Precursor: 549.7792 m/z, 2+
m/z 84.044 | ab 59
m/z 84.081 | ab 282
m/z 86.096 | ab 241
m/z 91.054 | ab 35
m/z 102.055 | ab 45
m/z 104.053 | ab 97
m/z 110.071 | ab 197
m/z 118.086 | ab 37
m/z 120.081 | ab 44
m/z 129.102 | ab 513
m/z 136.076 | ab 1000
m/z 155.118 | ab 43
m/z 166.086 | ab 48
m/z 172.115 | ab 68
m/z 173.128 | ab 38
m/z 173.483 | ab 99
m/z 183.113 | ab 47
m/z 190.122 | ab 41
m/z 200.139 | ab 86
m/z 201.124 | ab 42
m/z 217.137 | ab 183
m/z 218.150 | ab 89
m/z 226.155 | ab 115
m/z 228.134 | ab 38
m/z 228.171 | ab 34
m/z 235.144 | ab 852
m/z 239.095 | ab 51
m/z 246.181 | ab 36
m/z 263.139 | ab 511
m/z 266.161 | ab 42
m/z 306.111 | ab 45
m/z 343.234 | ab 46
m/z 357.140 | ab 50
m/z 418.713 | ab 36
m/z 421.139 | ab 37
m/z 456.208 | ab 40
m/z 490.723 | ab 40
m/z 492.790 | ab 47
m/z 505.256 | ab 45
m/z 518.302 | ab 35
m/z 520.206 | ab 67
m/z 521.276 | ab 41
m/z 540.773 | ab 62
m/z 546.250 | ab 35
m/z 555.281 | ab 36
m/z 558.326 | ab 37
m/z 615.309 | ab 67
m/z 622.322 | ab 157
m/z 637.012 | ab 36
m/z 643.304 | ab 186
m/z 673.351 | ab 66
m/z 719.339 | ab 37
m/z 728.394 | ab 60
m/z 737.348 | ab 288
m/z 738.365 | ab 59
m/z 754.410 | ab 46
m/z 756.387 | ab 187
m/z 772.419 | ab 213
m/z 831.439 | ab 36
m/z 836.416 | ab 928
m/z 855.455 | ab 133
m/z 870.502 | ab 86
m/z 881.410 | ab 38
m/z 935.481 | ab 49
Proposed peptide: YVVDTGM[Oxidation]VKA - 99%
Calculated monoisotopic mass: 1097.5427 Da
Bond coverage: 7 of 9
Source protein: ATP-dependent RNA helicase DHX33 (DHX33, Q9H6R0)
Location: 368-377
Measured neutral mass: 1097.544 Da
Residues the ladder does not order: G6-V8
Peaks accounted for: 84.081 = imm K-NH3, 104.053 = imm M, 136.076 = imm Y, 200.139 = y2-H2O, 201.124 = y2-NH3, 218.150 = y2, 228.171 = internal VK, 235.144 = a2, 263.139 = b2, 306.111 = internal TGM[Oxidation], 418.713 = y8++, 421.139 = internal DTGM[Oxidation], 505.256 = b9++, 521.276 = y5, 540.773 = p-H2O++, 558.326 = y6-CH4SO, 622.322 = y6, 673.351 = y7-CH4SO, 719.339 = y7-H2O, 737.348 = y7, 772.419 = y8-CH4SO, 836.416 = y8, 881.410 = b8, 935.481 = y9

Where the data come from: organism=Homo sapiens. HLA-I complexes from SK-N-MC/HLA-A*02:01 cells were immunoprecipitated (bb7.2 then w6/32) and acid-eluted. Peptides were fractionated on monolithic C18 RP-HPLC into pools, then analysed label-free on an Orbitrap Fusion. Experimental condition: run type: fraction series; strain: SK-N-MC expressing HLA-A*02:01; material: cells; health: Ewing sarcoma; treatment: interferon gamma; dose: 100 IU/mL; time: 24 h; extract: HLA class I peptides (bb7.2 immunoprecipitation); fraction: 6. Keep in mind that nobody digested this sample with a protease before measuring it. Tandem mass spectra were obtained on Orbitrap Fusion by means of HCD fragmentation.